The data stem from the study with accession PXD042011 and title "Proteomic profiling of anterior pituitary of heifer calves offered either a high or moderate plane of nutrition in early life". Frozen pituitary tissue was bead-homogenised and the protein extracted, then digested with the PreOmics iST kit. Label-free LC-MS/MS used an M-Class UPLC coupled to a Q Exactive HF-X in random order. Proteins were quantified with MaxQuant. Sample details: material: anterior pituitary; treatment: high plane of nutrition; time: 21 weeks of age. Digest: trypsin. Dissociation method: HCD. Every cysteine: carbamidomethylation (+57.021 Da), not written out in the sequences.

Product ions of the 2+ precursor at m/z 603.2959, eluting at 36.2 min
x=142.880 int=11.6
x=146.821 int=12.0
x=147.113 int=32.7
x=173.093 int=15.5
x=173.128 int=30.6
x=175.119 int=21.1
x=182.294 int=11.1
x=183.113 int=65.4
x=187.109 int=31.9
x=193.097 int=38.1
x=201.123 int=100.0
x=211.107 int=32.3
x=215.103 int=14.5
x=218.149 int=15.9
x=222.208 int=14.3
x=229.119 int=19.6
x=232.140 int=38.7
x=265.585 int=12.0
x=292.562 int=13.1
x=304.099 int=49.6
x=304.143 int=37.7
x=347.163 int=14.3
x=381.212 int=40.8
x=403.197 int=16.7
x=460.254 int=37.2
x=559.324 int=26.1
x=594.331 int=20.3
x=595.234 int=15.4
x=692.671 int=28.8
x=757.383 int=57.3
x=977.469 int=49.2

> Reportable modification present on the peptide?
Nope.

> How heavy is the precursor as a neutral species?
The m/z less the proton mass (1.00728), all multiplied by 2, is 1204.577 Da.

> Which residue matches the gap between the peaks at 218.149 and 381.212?
Taking the difference yields 163.063, in agreement with tyrosine (Y), residue mass 163.063.

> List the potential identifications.
* EVGYYNVYAK (99%)

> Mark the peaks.
- 147.113: y1
- 201.123: a2
- 211.107: b2-H2O
- 218.149: y2
- 229.119: b2
- 381.212: y3
- 594.331: y5
- 757.383: y6
- 977.469: y8

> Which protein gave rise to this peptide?
Extracellular calcium-sensing receptor (CASR, P35384), residues 508 to 517.

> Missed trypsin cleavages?
Missed sites: 0.